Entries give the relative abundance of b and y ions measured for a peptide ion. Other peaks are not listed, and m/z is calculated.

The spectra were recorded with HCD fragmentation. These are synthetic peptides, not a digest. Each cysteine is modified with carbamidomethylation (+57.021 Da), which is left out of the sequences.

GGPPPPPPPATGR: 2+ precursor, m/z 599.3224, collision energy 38
[115.05, 1.1%](b2)  [175.12, 1.8%](y1)  [212.10, 40.3%](b3)  [232.14, 0.7%](y2)  [299.67, 15.9%](y6++)  [309.16, 19.0%](b4)  [333.19, 1.0%](y3)  [348.20, 30.0%](y7++)
[396.72, 47.8%](y8++)  [404.23, 0.8%](y4)  [406.21, 7.1%](b5)  [445.25, 39.6%](y9++)  [493.77, 23.7%](y10++)  [501.28, 7.7%](y5)  [503.26, 1.6%](b6)  [542.30, 7.2%](y11++)
[598.33, 17.5%](y6)  [600.31, 0.5%](b7)  [695.38, 41.6%](y7)  [792.44, 64.9%](y8)  [889.49, 100.0%](y9)  [986.54, 51.5%](y10)

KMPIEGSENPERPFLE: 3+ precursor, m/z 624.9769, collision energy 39
[148.06, 78.7%](y1)  [260.14, 17.2%](b2)  [261.14, 23.0%](y2)  [300.16, 19.7%](b5++)  [408.21, 1.7%](y3)  [444.23, 17.7%](y7++)  [470.28, 10.9%](b4)  [501.26, 1.4%](y8++)
[505.27, 13.5%](y4)  [599.32, 21.1%](b5)  [656.34, 6.7%](b6)  [661.37, 23.4%](y5)  [684.83, 1.4%](b12++)  [743.38, 8.4%](b7)  [790.41, 20.8%](y6)  [806.89, 1.2%](b14++)
[872.42, 9.2%](b8)  [887.46, 100.0%](y7)  [986.46, 9.1%](b9)  [1001.51, 11.8%](y8)  [1083.51, 1.1%](b10)  [1212.56, 1.0%](b11)  [1217.58, 1.1%](y10)  [1274.60, 1.3%](y11)
[1403.64, 1.6%](y12)

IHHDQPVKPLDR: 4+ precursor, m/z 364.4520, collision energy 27
[175.12, 34.5%](y1)  [194.61, 5.5%](b3++)  [250.65, 37.4%](y4++)  [251.15, 20.6%](b2)  [252.12, 10.2%](b4++)  [275.50, 8.0%](y7+++)  [290.15, 9.4%](y2)  [316.15, 11.0%](b5++)
[388.21, 8.4%](b3)  [402.22, 5.7%](y10+++)  [403.23, 17.6%](y3)  [412.75, 22.9%](y7++)  [447.91, 21.9%](y11+++)  [500.28, 100.0%](y4)  [503.24, 9.3%](b4)  [602.83, 11.0%](y10++)
[628.38, 33.6%](y5)  [631.29, 8.1%](b5)  [727.45, 8.4%](y6)

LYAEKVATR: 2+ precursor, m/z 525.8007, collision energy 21
[277.15, 44.7%](b2)  [347.20, 22.2%](y3)  [387.73, 100.0%](y7++)  [446.27, 39.0%](y4)  [469.26, 46.4%](y8++)  [477.23, 21.4%](b4)  [574.37, 21.2%](y5)  [605.33, 6.7%](b5)
[703.41, 31.8%](y6)  [704.40, 32.1%](b6)  [774.45, 94.8%](y7)  [775.43, 31.1%](b7)

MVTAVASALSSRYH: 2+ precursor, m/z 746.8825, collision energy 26
[156.08, 24.3%](y1)  [231.12, 19.2%](b2)  [319.14, 8.2%](y2)  [332.16, 14.9%](b3)  [403.20, 43.5%](b4)  [460.73, 1.6%](y8++)  [475.24, 5.8%](y3)  [496.25, 3.5%](y9++)
[502.27, 25.0%](b5)  [545.79, 7.6%](y10++)  [562.27, 17.0%](y4)  [573.31, 14.3%](b6)  [581.30, 11.6%](y11++)  [631.83, 52.7%](y12++)  [649.31, 44.4%](y5)  [660.34, 5.9%](b7)
[681.36, 5.8%](y13++)  [731.38, 5.2%](b8)  [762.39, 40.2%](y6)  [833.43, 30.9%](y7)  [844.46, 4.6%](b9)  [920.46, 70.9%](y8)  [991.50, 100.0%](y9)  [1090.56, 31.9%](y10)
[1161.60, 12.4%](y11)  [1174.62, 8.1%](b12)  [1262.65, 20.6%](y12)  [1337.69, 17.6%](b13)

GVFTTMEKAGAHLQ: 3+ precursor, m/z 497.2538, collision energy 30
[147.08, 54.6%](y1)  [157.10, 32.6%](b2)  [260.16, 23.8%](y2)  [263.14, 5.0%](y5++)  [304.17, 4.0%](b3)  [362.71, 1.3%](y7++)  [397.22, 8.7%](y3)  [405.21, 4.2%](b4)
[427.23, 3.0%](y8++)  [468.26, 2.9%](y4)  [492.75, 15.2%](y9++)  [525.28, 16.6%](y5)  [543.27, 48.1%](y10++)  [593.80, 54.1%](y11++)  [596.32, 20.8%](y6)  [667.33, 100.0%](y12++)
[724.41, 15.8%](y7)  [766.34, 8.4%](b7)  [853.45, 16.2%](y8)  [984.49, 8.3%](y9)  [1085.54, 10.9%](y10)

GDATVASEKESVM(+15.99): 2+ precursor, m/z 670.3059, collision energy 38
[166.05, 100.0%](y1)  [173.06, 25.2%](b2)  [244.09, 43.3%](b3)  [265.12, 15.6%](y2)  [345.14, 33.8%](b4)  [352.15, 6.0%](y3)  [481.20, 5.3%](y4)  [584.28, 2.7%](y11++)
[602.28, 1.9%](b7)  [609.29, 20.6%](y5)  [738.33, 8.1%](y6)  [825.37, 20.7%](y7)  [896.40, 30.1%](y8)  [988.46, 3.2%](b10)  [995.47, 6.2%](y9)  [1075.49, 2.4%](b11)
[1096.52, 0.9%](y10)

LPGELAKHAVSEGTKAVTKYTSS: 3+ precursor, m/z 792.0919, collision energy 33
[106.05, 5.9%](y1)  [193.08, 40.2%](y2)  [211.14, 37.1%](b2)  [268.17, 19.4%](b3)  [294.13, 22.9%](y3)  [397.21, 100.0%](b4)  [457.19, 18.0%](y4)  [459.26, 17.7%](b9++)
[492.77, 13.0%](y9++)  [508.80, 28.9%](b10++)  [510.29, 18.2%](b5)  [543.30, 5.8%](y10++)  [552.31, 12.7%](b11++)  [571.81, 14.4%](y11++)  [581.33, 16.6%](b6)  [585.29, 29.1%](y5)
[616.84, 22.4%](b12++)  [645.35, 16.8%](b13++)  [679.84, 14.6%](y13++)  [686.34, 50.3%](y6)  [695.87, 16.4%](b14++)  [709.42, 30.4%](b7)  [729.38, 11.7%](y14++)  [759.92, 32.8%](b15++)
[764.90, 20.7%](y15++)  [785.40, 34.5%](y7)  [795.44, 20.9%](b16++)  [833.43, 73.7%](y16++)  [844.97, 34.7%](b17++)  [846.48, 7.0%](b8)  [856.44, 51.9%](y8)  [895.49, 21.8%](b18++)
[897.47, 26.4%](y17++)  [917.52, 20.9%](b9)  [932.99, 31.5%](y18++)  [959.54, 19.9%](b19++)  [984.54, 42.5%](y9)  [989.53, 35.2%](y19++)  [1016.59, 23.3%](b10)  [1041.07, 22.2%](b20++)
[1082.57, 62.9%](y21++)  [1085.58, 9.6%](y10)  [1091.60, 9.3%](b21++)  [1131.09, 22.8%](y22++)  [1142.61, 18.8%](y11)  [1232.66, 8.5%](b12)  [1271.65, 9.7%](y12)  [1358.68, 24.3%](y13)
[1457.75, 7.4%](y14)  [1528.79, 6.8%](y15)

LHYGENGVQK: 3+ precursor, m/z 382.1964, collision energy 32
[147.11, 21.0%](y1)  [187.62, 1.8%](y3++)  [216.13, 0.8%](y4++)  [251.15, 100.0%](b2)  [275.17, 23.4%](y2)  [300.64, 1.9%](b5++)  [357.66, 0.8%](b6++)  [374.24, 8.6%](y3)
[414.21, 30.5%](b3)  [431.26, 27.2%](y4)  [471.24, 19.2%](b4)  [545.30, 6.4%](y5)  [600.28, 14.6%](b5)  [731.37, 0.8%](y7)  [771.34, 4.9%](b7)

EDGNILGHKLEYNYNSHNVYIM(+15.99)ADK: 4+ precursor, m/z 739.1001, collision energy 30
[147.11, 40.0%](y1)  [167.09, 6.8%](y3++)  [245.08, 31.1%](b2)  [262.14, 30.4%](y2)  [297.15, 3.0%](y5++)  [302.10, 6.7%](b3)  [333.18, 35.2%](y3)  [416.14, 26.3%](b4)
[480.21, 31.8%](y4)  [529.23, 11.8%](b5)  [539.29, 6.0%](b10++)  [553.77, 27.4%](y9++)  [593.30, 25.4%](y5)  [597.28, 16.7%](y10++)  [642.31, 6.4%](b6)  [654.31, 16.1%](y11++)
[685.34, 17.0%](b12++)  [700.32, 14.4%](b18+++)  [733.35, 14.4%](b19+++)  [735.84, 19.8%](y12++)  [752.36, 27.9%](y18+++)  [756.36, 74.2%](y6)  [771.36, 91.5%](y19+++)  [792.86, 23.5%](y13++)
[809.06, 100.0%](y20+++)  [846.75, 26.2%](y21+++)  [855.43, 33.0%](y7)  [874.39, 37.6%](y14++)  [874.41, 37.6%](b22+++)  [884.77, 5.9%](y22+++)  [898.09, 8.1%](b23+++)  [903.77, 42.3%](y23+++)
[924.43, 7.0%](b16++)  [936.43, 13.9%](b24+++)  [938.91, 33.1%](y15++)  [942.12, 20.8%](y24+++)  [964.48, 10.4%](b9)  [969.47, 45.0%](y8)  [995.45, 30.1%](y16++)  [1059.50, 24.1%](y17++)
[1106.53, 8.5%](y9)  [1156.54, 8.0%](y19++)  [1193.56, 8.1%](y10)  [1307.60, 5.3%](y11)

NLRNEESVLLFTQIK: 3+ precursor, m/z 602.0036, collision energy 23
[147.11, 6.9%](y1)  [228.13, 2.1%](b2)  [260.20, 6.3%](y2)  [318.69, 0.9%](y5++)  [375.23, 10.0%](y6++)  [378.69, 4.5%](b6++)  [388.26, 4.8%](y3)  [422.20, 11.5%](b7++)
[431.77, 14.5%](y7++)  [471.74, 30.7%](b8++)  [481.31, 0.7%](y8++)  [489.30, 24.1%](y4)  [528.28, 42.0%](b9++)  [584.82, 17.0%](b10++)  [627.32, 2.7%](b5)  [636.37, 100.0%](y5)
[658.35, 3.5%](b11++)  [708.88, 3.3%](b12++)  [749.46, 76.6%](y6)  [756.36, 6.9%](b6)  [772.91, 2.3%](b13++)  [788.94, 2.6%](y13++)  [829.45, 3.0%](b14++)  [843.40, 21.8%](b7)
[862.54, 45.4%](y7)  [942.46, 59.2%](b8)  [961.61, 2.5%](y8)  [1048.64, 3.2%](y9)  [1055.55, 27.1%](b9)  [1168.63, 3.9%](b10)

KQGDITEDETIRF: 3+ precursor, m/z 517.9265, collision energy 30
[166.09, 100.0%](y1)  [257.16, 0.6%](b2)  [322.19, 3.2%](y2)  [429.21, 3.8%](b4)  [435.27, 4.1%](y3)  [536.32, 7.5%](y4)  [542.29, 6.8%](b5)  [562.29, 0.6%](y9++)
[643.34, 4.0%](b6)  [665.36, 4.5%](y5)  [772.38, 2.5%](b7)  [780.39, 7.2%](y6)  [887.41, 1.8%](b8)  [909.43, 3.0%](y7)

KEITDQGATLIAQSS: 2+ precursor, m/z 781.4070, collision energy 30
[106.05, 14.4%](y1)  [193.08, 25.6%](y2)  [321.14, 20.8%](y3)  [371.23, 62.2%](b3)  [392.18, 23.4%](y4)  [529.28, 31.1%](b10++)  [585.82, 21.4%](b11++)  [621.34, 23.5%](b12++)
[728.89, 93.7%](b14++)  [772.38, 73.9%](b7)  [843.42, 30.6%](b8)  [944.47, 49.1%](b9)  [1057.55, 100.0%](b10)  [1170.64, 78.7%](b11)  [1241.67, 31.5%](b12)  [1433.71, 53.4%](y14)